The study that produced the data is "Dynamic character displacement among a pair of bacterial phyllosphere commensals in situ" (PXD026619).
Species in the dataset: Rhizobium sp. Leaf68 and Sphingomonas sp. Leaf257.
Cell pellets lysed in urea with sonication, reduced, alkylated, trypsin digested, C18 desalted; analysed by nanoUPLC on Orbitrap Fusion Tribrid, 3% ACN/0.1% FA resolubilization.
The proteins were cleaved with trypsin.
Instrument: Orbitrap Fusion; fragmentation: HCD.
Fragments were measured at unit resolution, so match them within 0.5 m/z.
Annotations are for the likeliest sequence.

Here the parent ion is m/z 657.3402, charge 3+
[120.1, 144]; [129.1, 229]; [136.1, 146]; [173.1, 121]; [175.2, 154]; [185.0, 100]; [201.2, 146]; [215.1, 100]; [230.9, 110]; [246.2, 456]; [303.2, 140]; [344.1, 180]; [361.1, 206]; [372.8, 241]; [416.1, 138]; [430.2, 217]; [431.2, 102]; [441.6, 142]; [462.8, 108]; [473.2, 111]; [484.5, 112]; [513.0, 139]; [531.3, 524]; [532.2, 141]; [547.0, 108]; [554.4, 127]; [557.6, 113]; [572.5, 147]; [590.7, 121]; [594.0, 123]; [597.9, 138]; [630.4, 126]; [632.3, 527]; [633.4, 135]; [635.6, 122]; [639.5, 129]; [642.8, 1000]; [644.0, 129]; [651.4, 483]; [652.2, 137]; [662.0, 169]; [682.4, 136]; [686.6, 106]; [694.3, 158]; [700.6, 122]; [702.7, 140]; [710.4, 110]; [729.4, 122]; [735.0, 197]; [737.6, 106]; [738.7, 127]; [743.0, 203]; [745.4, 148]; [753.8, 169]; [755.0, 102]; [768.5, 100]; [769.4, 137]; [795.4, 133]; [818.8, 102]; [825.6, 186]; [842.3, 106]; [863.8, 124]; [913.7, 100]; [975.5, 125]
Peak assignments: 175.2 is y1 +R | 246.2 is y2 +A | 361.1 is y3 +D | 531.3 is y5 +GI | 632.3 is y6 +T | 745.4 is y7 +L | 975.5 is y9 +DD | 554.4 is b5 | 682.4 is b6 +Q | 795.4 is b7 +L | 129.1 is a2 | 651.4 is p-H2O 3+ | 532.2 is y5 M+1 | 633.4 is y6 M+1
Top candidate: GVM(+15.99)LHQLSIDDLTGIDAR
Certainty: 0.99
Mods: oxidation on M3; Molecular formula: C83H140N24O29S; Theoretical neutral mass: 1968.9939 Da; Matched intensity: 32%; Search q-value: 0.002; Observed mass: 1968.999 Da